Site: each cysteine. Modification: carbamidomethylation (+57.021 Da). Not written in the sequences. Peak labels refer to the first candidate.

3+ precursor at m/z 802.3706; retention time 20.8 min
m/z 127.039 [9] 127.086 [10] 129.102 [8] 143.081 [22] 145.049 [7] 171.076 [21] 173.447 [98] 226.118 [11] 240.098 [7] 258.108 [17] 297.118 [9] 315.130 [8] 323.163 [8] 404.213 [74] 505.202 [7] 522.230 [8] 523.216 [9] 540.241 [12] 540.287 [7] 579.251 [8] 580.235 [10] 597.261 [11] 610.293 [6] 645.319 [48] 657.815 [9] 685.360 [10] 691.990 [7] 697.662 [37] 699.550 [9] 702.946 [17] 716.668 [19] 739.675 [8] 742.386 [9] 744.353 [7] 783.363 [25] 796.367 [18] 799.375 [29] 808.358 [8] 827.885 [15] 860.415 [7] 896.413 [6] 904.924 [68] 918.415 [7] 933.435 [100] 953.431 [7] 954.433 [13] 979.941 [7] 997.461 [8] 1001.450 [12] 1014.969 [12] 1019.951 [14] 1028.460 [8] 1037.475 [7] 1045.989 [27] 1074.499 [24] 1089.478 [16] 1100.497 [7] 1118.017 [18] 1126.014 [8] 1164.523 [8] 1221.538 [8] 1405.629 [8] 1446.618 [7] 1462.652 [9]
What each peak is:
y4	404.21
y7 +P[Oxidation]GA	645.32
y7(2+)	323.16
y10 +SGE	918.42
y12 +GN	1089.48
y14(2+) +PK	657.82
y17(2+) +P[Oxidation]P[Oxidation]G	799.38
y18(2+) +G	827.89
y20(2+) +PG	904.92
y21(2+) +G	933.44
y22(2+) +Q	997.46
y23(2+) +P	1045.99
y24(2+) +G	1074.50
y24(3+)	716.67
y25(2+) +S	1118.02
y26(3+) +P[Oxidation]	783.36
b2 +GP[Oxidation]	171.08
b3 +S	258.11
b4 +G	315.13
b6 +PQ	540.24
b7 +G	597.26
b10 +PGG	808.36
b17(2+)	744.35
b23(2+)	1001.45
y1-H2O	129.10
y20-NH3(2+)	896.41
y23-NH3(2+)	1037.48
b3-H2O	240.10
b4-H2O	297.12
b6-H2O	522.23
b6-NH3	523.22
b7-H2O	579.25
b7-NH3	580.24
a2	143.08
p-H2O(3+)	796.37
internal PQ	226.12
Likeliest peptide: GP[Oxidation]SGPQGPGGP[Oxidation]P[Oxidation]GPKGNSGEP[Oxidation]GAP[Oxidation]GSK
Match confidence: 65%
Alternative assignments: GP[Oxidation]SGPQGPGGPP[Oxidation]GP[Oxidation]KGNSGEP[Oxidation]GAP[Oxidation]GSK (10%)
Same sequence; the site is what is uncertain.
Measured neutral mass: 2404.090 Da

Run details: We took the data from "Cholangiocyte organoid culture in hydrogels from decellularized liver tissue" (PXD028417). Sample organism: Homo sapiens. Experimental condition: run type: medium control; material: liver extracellular matrix hydrogel without cells; medium: human liver extracellular matrix hydrogel. The proteins underwent trypsin digestion. Instrument: Orbitrap Fusion (fragmentation by HCD).